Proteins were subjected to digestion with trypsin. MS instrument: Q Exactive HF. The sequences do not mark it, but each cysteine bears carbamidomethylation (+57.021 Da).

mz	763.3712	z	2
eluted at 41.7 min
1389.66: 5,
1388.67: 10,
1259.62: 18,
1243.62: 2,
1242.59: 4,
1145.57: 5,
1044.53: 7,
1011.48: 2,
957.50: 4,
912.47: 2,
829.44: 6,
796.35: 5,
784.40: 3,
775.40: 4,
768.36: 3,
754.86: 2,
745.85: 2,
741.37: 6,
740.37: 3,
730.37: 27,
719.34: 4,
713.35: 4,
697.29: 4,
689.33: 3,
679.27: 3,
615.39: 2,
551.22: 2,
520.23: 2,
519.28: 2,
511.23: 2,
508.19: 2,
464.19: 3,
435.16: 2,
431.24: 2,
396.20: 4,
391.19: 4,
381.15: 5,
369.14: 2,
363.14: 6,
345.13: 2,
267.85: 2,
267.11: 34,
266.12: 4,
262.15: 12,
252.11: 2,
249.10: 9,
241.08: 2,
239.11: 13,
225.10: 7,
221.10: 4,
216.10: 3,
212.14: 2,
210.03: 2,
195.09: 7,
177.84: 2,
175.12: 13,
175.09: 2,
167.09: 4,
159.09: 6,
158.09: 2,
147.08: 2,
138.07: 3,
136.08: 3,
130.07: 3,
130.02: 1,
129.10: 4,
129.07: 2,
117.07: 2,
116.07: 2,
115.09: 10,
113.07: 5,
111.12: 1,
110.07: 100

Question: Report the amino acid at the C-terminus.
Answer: That is arginine (R).

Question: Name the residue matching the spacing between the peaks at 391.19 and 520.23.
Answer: Observed 129.04, residue mass 129.04, matched to glutamine (Q) with deamidation.

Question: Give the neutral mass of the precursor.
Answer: Computed: 1524.728 Da. Method: (m/z − 1.00728) × 2.

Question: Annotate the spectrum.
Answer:
* 175.12 = y1 +R
* 262.15 = y2 +S
* 391.19 = y3 +E
* 520.23 = y4 +Q(+0.98)
* 730.37 = y6 +PL
* 829.44 = y7 +V
* 957.50 = y8 +Q
* 1044.53 = y9 +S
* 1145.57 = y10 +T
* 1259.62 = y11 +N
* 1388.67 = y12 +E
* 267.11 = b2 +HE
* 381.15 = b3 +N
* 697.29 = b6 +TSQ
* 796.35 = b7 +V
* 158.09 = y1-NH3
* 713.35 = y6-NH3
* 1242.59 = y11-NH3
* 249.10 = b2-H2O
* 363.14 = b3-H2O
* 464.19 = b4-H2O
* 551.22 = b5-H2O
* 679.27 = b6-H2O
* 239.11 = a2
* 768.36 = a7
* 754.86 = precursor-NH3^2
* 216.10 = internal NT
* 110.07 = immonium H

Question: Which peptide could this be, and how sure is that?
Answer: HENTSQVPLQ(+0.98)ESR - 0.90